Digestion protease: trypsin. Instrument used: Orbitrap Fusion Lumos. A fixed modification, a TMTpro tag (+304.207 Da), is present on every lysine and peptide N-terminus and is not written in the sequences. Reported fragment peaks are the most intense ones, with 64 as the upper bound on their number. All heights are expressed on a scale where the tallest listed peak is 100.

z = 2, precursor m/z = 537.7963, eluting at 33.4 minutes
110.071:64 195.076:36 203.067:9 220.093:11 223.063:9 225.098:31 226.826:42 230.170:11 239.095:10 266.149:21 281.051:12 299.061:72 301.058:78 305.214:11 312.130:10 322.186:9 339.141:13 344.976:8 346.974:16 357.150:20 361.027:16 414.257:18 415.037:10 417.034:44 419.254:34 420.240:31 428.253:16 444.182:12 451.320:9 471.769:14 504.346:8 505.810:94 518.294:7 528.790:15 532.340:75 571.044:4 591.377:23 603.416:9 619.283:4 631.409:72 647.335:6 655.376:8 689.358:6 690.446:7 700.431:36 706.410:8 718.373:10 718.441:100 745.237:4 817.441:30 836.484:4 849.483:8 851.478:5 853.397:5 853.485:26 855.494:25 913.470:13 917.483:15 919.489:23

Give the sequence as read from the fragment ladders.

The neutral mass of the precursor (m/z 537.7963, 2+) is 1073.578 Da.

The y ions, taken from the C-terminus, build up from water plus a proton (19.018):
y2 220.093: +201.075 = a mass that would fit N + S
y3 357.150: +137.057 = H
y4 444.182: +87.032 = S
What is left from the last y ion to MH+: 630.40 = an unassigned stretch

In the b series, reading runs from the N-terminus and begins at a proton (1.007):
b1 419.254: +418.247 = N with the terminal +304.21
b2 532.340: +113.086 = L/I
b3 631.409: +99.069 = V
b4 718.441: +87.032 = S
b5 855.494: +137.053 = H
Subtracting water and the last b ion from MH+: 201.08 = a mass that would fit N + S

Combined: NLVSH<201.075>. These steps give only the mass of each gap. L is written for L/I.

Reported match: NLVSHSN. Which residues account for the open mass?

201.075 = SN (calculated 201.075)
The whole peptide comes to 1073.579 Da, against 1073.578 measured.

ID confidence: confident
Matched peaks:
imm. H 110.071
y2-NH3 203.067
y2 220.093
cleaved tag 305.214
internal-SHS 312.130
y3-H2O 339.141
y3 357.150
b1 419.254
b5^2 428.253
y4 444.182
b6^2 471.769
a2 504.346
p-H2O^2 528.790
b2 532.340
a3 603.416
b3 631.409
a4 690.446
b4-H2O 700.431
b4 718.441
b5 855.494